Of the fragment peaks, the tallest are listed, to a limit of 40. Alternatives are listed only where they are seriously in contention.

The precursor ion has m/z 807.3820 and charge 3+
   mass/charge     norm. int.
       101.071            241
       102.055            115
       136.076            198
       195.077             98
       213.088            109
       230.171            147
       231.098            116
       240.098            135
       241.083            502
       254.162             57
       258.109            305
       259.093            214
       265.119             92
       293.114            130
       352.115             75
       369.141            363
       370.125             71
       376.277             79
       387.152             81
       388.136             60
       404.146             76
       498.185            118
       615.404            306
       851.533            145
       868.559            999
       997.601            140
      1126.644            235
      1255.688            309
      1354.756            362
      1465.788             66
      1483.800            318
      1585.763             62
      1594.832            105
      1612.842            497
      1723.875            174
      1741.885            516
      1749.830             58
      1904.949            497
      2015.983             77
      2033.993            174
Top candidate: EEQEYEEEVEEEPRPAAK[+229.1629]
Chance of being right: 0.99
Competing matches: none close
Calculated monoisotopic mass: 2419.1230 Da; Error: +0.5 ppm; Cleavages seen: 13 of 17; Species: Homo sapiens; Neutral mass: 2419.124 Da
Fragment assignments:
imm(Q) 101.071
a1 102.055
imm(Y) 136.076
intact tag 230.171
a2 231.098
internal-EQ-H2O 240.098
b2-H2O 241.083
internal-PR 254.162
internal-EQ 258.109
b2 259.093
internal-EY-CO 265.119
internal-EY 293.114
b3-H2O 369.141
b3-NH3 370.125
y1 376.277
b3 387.152
internal-EEE 388.136
b4-H2O 498.185
y4 615.404
y6-NH3 851.533
y6 868.559
y7 997.601
y8 1126.644
y9 1255.688
y10 1354.756
y11-H2O 1465.788
y11 1483.800
y12-H2O 1594.832
y12 1612.842
y13-H2O 1723.875
y13 1741.885
y14 1904.949
y15-H2O 2015.983
y15 2033.993

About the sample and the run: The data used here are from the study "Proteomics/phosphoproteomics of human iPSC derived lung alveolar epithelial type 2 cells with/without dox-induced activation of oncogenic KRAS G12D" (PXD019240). The material is from Homo sapiens. Sample details: strain: iPSC line with NKX2-1 GFP and SFTPC tdTomato reporters; material: iPSC-derived alveolar epithelial type 2 cells; genotype: doxycycline-inducible KRAS G12D in AAVS1; extract: whole proteome; tmt mix: doxycycline vs vehicle. Protease for the digest: trypsin. Measured on Q Exactive HF-X. Charge deconvolution was applied to those fragments whose charge was readable.